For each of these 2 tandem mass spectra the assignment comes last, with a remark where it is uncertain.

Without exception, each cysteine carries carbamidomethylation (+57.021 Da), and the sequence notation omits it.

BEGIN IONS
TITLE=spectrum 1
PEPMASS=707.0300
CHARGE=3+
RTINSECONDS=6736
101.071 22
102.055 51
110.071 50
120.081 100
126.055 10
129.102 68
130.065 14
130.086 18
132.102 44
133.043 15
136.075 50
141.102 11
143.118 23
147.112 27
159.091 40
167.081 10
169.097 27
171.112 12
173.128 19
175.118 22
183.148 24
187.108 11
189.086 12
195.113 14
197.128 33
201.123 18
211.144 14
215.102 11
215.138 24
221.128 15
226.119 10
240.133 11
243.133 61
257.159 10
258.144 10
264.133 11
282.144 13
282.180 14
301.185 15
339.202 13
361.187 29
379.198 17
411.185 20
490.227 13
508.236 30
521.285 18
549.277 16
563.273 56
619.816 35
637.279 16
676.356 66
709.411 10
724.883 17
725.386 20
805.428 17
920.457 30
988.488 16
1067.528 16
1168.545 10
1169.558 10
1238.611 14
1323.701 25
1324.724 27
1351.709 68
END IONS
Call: SGNTFRPEVHLLPPPSEEL
Chance of being right: 0.90
Explained intensity: 44%
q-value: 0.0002
Order taken from the database: S1-V9, P14-E18
Marked peaks: y1 132.102, b9 988.488, b10++ 563.273, b11++ 619.816, b12 1351.709, b12++ 676.356, b13++ 724.883, y2-H2O 243.133, internal-PPS-H2O 264.133, internal-PPS 282.144, internal-PPPS 379.198, internal-PPSE 411.185, internal-PPPSE 508.236, internal-PPPSEE 637.279, E immonium 102.055, H immonium 110.071, F immonium 120.081, b13++ 13C 725.386

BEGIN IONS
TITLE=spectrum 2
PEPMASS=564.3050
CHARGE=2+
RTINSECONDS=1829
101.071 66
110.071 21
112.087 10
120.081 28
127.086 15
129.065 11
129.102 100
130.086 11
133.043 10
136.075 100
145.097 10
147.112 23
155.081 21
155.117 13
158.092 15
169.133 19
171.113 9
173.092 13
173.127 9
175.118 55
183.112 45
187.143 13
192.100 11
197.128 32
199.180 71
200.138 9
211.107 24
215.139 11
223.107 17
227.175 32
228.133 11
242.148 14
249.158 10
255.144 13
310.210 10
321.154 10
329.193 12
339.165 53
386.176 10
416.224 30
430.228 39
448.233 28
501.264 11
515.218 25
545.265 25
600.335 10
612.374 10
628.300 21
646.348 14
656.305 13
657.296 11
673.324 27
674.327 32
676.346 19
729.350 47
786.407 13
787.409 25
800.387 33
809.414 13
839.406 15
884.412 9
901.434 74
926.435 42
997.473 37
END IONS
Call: ILTATIENN[-17.0265]R
Chance of being right: 0.35
Next best: ILTATIEN[-17.0265]NR (confidence 0.35)
These differ only in where the modification sits.
Marked peaks (best match): y1 175.118, y3 386.176, y4 515.218, y5 628.300, y6 729.350, y7 800.387, y8 901.434, b2 227.175, y1-NH3 158.092, y8-NH3 884.412, b3-H2O 310.210, a2 199.180, R-NH3 immonium 112.087

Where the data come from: The study's record names Mycobacterium tuberculosis and Homo sapiens. Conditions of this sample: extract: FASP tryptic digest. Digestion: trypsin. Tandem mass spectra were obtained on Q Exactive by means of HCD fragmentation.